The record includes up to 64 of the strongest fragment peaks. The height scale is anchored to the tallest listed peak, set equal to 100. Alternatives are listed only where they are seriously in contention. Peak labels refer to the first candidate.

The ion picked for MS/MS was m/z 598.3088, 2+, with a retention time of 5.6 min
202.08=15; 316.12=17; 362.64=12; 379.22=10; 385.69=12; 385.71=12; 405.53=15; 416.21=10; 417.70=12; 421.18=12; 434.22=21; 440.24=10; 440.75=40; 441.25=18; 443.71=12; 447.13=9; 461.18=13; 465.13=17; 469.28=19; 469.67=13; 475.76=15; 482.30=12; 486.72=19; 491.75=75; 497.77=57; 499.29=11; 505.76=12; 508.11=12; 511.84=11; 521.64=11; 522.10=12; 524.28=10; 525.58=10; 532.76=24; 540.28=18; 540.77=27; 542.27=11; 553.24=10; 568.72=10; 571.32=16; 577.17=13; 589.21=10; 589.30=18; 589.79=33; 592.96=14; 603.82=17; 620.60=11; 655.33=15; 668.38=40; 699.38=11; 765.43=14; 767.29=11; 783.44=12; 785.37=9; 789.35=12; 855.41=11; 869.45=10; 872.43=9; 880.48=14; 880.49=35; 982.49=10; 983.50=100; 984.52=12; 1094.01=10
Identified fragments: 469.28 -> y5 | 783.44 -> y8 +GEK | 880.49 -> y9 +P | 440.75 -> y9^2+ | 497.77 -> y10^2+ +N | 202.08 -> b2 +NS | 316.12 -> b3 +N | 855.41 -> b9 | 983.50 -> b10 +K | 540.77 -> b11^2+ +P | 765.43 -> y8-H2O | 532.76 -> y11-NH3^2+ | 589.30 -> precursor-H2O^2+ | 589.79 -> precursor-NH3^2+ | 540.28 -> int PGEKGA
Possible identities: {"NSNPGEKGAKPP": "99%"}
Modifications: none
Monoisotopic mass: 1194.5993 Da
Mass error: +3.1 ppm
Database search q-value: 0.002
Source protein: Neuronal vesicle trafficking-associated protein 2 (Nsg2, P47759)
Location: 5-16
Residues whose order the peaks leave open: N1-S2, G5-K7, G8-A9

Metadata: In terms of species, the sample is from Mus musculus. Keep in mind that nobody digested this sample with a protease before measuring it. The data come from timsTOF HT.